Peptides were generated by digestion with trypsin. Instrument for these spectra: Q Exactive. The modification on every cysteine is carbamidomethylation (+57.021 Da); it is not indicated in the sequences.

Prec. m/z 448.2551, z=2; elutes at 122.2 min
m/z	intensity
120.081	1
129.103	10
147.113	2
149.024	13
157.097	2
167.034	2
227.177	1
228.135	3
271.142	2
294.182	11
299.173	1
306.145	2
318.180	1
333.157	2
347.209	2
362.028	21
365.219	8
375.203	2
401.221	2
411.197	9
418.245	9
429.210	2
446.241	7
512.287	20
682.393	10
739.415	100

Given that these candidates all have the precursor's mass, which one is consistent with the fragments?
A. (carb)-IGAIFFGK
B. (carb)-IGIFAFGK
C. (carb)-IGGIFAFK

Option C, (carb)-IGGIFAFK. How many b and y ions match? 4 for A, 4 for B and 8 for C.

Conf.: 0.85
Peak identities:
120.081  imm. F
129.103  a1
147.113  y1
157.097  b1
228.135  GGI internal
271.142  b3
294.182  y2
318.180  GIF internal
347.209  y3-H2O
365.219  y3
375.203  GGIF internal
512.287  y4
682.393  y6
739.415  y7